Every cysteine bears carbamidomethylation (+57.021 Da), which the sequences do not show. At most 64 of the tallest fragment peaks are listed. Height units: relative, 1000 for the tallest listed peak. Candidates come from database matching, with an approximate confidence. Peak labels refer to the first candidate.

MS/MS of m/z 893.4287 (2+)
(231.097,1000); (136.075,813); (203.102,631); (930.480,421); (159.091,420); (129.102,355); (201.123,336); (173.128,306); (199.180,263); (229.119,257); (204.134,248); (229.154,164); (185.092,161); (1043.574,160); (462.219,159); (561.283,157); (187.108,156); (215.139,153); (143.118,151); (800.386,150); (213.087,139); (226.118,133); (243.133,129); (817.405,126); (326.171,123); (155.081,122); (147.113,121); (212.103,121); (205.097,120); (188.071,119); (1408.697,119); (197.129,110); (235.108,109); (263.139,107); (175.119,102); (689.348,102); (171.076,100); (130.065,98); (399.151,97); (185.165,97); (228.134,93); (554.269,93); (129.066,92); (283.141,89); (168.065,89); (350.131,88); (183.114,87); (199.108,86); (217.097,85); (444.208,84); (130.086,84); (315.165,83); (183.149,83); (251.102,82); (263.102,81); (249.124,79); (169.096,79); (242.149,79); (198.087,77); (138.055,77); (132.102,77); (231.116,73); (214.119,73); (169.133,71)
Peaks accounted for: 147.11 = y1; 204.13 = y2; 462.22 = y4; 561.28 = y5; 689.35 = y6; 817.41 = y7; 930.48 = y8; 1043.57 = y9; 1408.70 = y12; 231.10 = b2; 129.10 = y1-18; 130.09 = y1-17; 187.11 = y2-17; 315.17 = y3-18; 444.21 = y4-18; 800.39 = y7-17; 213.09 = b2-18; 203.10 = a2; 201.12 = internal VE-28; 217.10 = internal FS-18; 228.13 = internal QV; 229.12 = internal VE; 235.11 = internal FS; 242.15 = internal LQ; 350.13 = internal FSD; 136.08 = imm Y
Rank 1: TEFSDYILQQVEEGK
Match confidence: secure, 99%
Elemental formula: C79H120N18O29 | Calculated monoisotopic mass: 1784.8469 Da | Error: -2.2 ppm | Explained intensity: 57% | Bonds covered: 10 of 14 | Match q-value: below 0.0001 | Taxon: Danio rerio | Stretches of unproven order: T1-E2, S4-Y6

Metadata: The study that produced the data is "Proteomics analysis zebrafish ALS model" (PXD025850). Organism(s): Danio rerio. Experimental condition: material: whole larvae; time: 6 days post fertilization. Proteins were digested with trypsin. The instrument was Q Exactive.